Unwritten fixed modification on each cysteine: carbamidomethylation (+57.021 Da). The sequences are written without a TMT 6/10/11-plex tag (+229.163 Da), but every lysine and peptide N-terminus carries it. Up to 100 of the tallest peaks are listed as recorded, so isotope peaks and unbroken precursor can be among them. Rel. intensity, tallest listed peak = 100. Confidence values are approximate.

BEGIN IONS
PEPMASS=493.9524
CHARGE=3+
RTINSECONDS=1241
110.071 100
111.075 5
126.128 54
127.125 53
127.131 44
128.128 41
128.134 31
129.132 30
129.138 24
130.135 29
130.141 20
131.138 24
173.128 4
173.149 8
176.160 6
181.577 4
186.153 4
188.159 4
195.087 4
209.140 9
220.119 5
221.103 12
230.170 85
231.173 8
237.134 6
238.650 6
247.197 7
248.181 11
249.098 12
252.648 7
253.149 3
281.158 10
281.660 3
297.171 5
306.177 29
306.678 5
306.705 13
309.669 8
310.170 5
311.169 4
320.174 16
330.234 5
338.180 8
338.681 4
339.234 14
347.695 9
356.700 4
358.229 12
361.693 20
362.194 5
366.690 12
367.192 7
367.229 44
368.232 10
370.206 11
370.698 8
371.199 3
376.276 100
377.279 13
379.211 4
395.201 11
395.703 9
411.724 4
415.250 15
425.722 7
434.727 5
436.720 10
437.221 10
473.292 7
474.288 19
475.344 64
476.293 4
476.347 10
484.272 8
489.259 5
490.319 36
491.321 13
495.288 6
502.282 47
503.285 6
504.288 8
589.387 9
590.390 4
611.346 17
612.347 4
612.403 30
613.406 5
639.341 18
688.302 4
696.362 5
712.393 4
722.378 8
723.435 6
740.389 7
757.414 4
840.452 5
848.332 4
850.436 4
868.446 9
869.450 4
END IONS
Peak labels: 376.28 y1, 475.34 y2, 612.40 y3, 306.71 y3(2+), 358.23 b1, 415.25 b2, 502.28 b3, 639.34 b4, 320.17 b4(2+), 740.39 b5, 370.70 b5(2+), 868.45 b6, 434.73 b6(2+), 723.44 y4-17, 484.27 b3-18, 311.17 b4-18(2+), 722.38 b5-18, 361.69 b5-18(2+), 850.44 b6-18, 425.72 b6-18(2+), 330.23 a1, 474.29 a3, 611.35 a4, 712.39 a5, 840.45 a6, 209.14 internal HV-28, 237.13 internal HV, 110.07 imm H, 230.17 tag ion, 126.13 tag reporter, 127.13 tag reporter, 127.13 tag reporter, 128.13 tag reporter, 128.13 tag reporter, 129.13 tag reporter, 129.14 tag reporter, 130.14 tag reporter, 130.14 tag reporter, 131.14 tag reporter, 111.08 imm H 13C, 231.17 tag ion 13C, 362.19 b5-18(2+) 13C, 371.20 b5(2+) 13C, 377.28 y1 13C, 476.35 y2 13C, 503.29 b3 13C, 612.35 a4 13C, 613.41 y3 13C, 869.45 b6 13C
Peptide call: QGSHTQHVK
Conf.: 99%
Calculated mass: 1478.8360 Da | Precursor error: -0.4 ppm | Explained intensity: 71% | Bond coverage: 8 of 8 | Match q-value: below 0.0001 | Protein match: Receptor-type tyrosine-protein phosphatase R (Ptprr, Q62132) | Location: 536-544 | Observed mass: 1478.835 Da | Order not fixed by the main ion series: none

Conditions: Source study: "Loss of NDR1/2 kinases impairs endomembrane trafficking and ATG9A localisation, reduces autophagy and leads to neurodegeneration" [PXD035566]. Sample organism: Mus musculus. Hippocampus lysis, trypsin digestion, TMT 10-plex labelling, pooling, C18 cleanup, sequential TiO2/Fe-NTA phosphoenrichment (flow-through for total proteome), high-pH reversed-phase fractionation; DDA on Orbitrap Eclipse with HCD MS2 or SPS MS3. Recorded for this sample: strain: C57BL/6J background; material: hippocampus; time: postnatal day 20; extract: total proteome (phospho-enrichment flow-through), high-pH reversed-phase fraction; tmt mix: 5 control and 5 Ndr1/2 double knockout hippocampi; fraction: high-pH fraction 4. Proteins were subjected to digestion with trypsin. Instrument: Orbitrap Eclipse; fragmentation: HCD.